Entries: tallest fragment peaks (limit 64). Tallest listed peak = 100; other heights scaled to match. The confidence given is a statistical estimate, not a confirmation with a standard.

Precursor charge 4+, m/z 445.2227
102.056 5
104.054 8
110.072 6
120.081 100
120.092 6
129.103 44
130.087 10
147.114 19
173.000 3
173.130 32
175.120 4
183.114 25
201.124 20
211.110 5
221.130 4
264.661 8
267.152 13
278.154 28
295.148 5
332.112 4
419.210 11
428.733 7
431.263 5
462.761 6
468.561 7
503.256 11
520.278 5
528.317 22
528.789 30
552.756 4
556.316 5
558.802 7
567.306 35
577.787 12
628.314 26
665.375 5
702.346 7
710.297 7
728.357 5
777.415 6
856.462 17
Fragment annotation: [(102.056, "a1"), (104.054, "imm(M)"), (110.072, "imm(H)"), (120.081, "imm(F)"), (129.103, "y1-H2O"), (130.087, "y1-NH3"), (147.114, "y1"), (201.124, "a2"), (211.110, "b2-H2O"), (264.661, "y5^2"), (267.152, "int(FF-CO)"), (295.148, "int(FF)"), (332.112, "int(TDD)"), (419.210, "y11^3"), (431.263, "y4"), (462.761, "y8^2"), (520.278, "y9^2"), (528.317, "y5"), (577.787, "y10^2"), (628.314, "y11^2"), (665.375, "y6")]
Ranked matches:
#1 EVFFTDDMKHPGVQK	very strong, 99%
Mods: none; Elemental formula: C80H120N20O24S; Calculated monoisotopic mass: 1776.8505 Da; Intensity explained: 57%; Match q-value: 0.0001; Taxon: Acididesulfobacillus acetoxydans; Neutral mass: 1776.862 Da; Stretches of unproven order: E1-F4, M8-K9, G12-Q14

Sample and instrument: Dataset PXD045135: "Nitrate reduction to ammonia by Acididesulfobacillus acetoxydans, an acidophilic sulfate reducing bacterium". Biological source: Acididesulfobacillus acetoxydans. Experimental condition: strain: DSM 29876; material: cells; medium: anoxic basal medium with glycerol and yeast extract; time: mid-exponential phase; treatment: sulfate as electron acceptor (20 mM sulfate). The digest was prepared with trypsin. Data were collected with HCD fragmentation on Orbitrap Exploris 480.